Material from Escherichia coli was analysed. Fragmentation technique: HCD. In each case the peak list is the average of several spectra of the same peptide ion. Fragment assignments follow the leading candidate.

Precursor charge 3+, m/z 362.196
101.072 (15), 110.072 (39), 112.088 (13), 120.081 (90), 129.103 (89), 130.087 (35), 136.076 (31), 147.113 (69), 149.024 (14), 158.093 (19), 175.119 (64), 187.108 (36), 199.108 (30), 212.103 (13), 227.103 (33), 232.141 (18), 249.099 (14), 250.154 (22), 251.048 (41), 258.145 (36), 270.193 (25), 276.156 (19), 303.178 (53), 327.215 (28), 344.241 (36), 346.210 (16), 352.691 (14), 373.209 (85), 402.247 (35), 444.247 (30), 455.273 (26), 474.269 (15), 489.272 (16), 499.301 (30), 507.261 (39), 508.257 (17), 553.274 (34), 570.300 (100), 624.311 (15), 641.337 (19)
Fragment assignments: y1 147.113, y2 276.156, y3 373.209, y3^2+ 187.108, y4 444.247, y5^2+ 258.145, b2 270.193, b3 327.215, b4 455.273, b5 570.300, b6 641.337, y1-H2O 129.103, y1-NH3 130.087, b5-NH3 553.274, b6-NH3 624.311, int. PE-CO 199.108, int. PE 227.103, imm. Q 101.072, imm. R-NH3 112.088
Assignment: RLGQDAAPEK
Reliability: very high, 99%
Other candidates: nothing close
Formula: C45H77N15O16
Calculated monoisotopic mass: 1083.5673 Da
Matched intensity: 54%
Bond coverage: 8 of 9
Protein: Xaa-Pro aminopeptidase (pepP, P15034)
Residues: 93-102
Species: Escherichia coli